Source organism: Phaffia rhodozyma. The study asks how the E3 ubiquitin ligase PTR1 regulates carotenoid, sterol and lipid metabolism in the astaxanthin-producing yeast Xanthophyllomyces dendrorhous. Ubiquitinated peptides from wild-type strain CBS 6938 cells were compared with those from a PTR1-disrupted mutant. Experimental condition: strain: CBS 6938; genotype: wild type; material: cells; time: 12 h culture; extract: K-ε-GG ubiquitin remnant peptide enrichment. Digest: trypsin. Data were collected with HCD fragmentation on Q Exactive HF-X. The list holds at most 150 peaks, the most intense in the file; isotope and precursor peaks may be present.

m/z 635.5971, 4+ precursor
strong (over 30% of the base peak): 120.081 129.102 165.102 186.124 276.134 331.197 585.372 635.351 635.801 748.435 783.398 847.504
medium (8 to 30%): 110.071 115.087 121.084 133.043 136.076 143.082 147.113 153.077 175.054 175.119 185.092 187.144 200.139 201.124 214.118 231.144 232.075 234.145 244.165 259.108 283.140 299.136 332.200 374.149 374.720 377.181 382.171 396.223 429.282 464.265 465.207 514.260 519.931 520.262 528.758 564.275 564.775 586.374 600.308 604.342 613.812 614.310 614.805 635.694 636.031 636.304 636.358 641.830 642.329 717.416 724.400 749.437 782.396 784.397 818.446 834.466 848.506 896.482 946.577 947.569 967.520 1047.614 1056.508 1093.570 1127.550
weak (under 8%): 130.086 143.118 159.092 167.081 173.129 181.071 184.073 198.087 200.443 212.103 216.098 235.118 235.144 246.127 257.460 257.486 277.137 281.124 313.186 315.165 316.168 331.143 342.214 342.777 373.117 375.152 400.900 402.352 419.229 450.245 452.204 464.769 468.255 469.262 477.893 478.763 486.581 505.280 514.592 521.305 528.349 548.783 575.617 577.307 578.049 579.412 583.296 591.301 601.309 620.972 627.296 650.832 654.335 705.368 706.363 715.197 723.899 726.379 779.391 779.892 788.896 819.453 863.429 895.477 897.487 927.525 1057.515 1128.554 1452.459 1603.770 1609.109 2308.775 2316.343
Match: FQTPQVHAALPSNTTVVYGVGKPK [90%]
Formula: C116H183N31O33 | Error: -0.1 ppm | Explained intensity: 32% | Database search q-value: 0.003 | Taxon: Phaffia rhodozyma | Neutral mass: 2538.359 Da
Peak identities: 110.07 [imm. H], 120.08 [imm. F], 121.08 [imm. F M+1], 129.10 [y1-H2O], 130.09 [y1-NH3], 136.08 [imm. Y], 147.11 [y1], 214.12 [int(GVG)], 244.17 [y2], 259.11 [b2-NH3], 276.13 [b2], 277.14 [b2 M+1], 281.12 [int(PSN-H2O)], 299.14 [int(PSN)], 342.21 [int(GVGK)], 374.72 [y7²⁺], 377.18 [b3], 419.23 [int(VVYG)], 429.28 [y4], 528.35 [y5], 585.37 [y6], 586.37 [y6 M+1], 723.90 [y14²⁺], 724.40 [y14²⁺ M+1], 748.44 [y7], 749.44 [y7 M+1], 788.90 [b15-NH3²⁺], 847.50 [y8], 848.51 [y8 M+1], 946.58 [y9], 1047.61 [y10], 1093.57 [b10]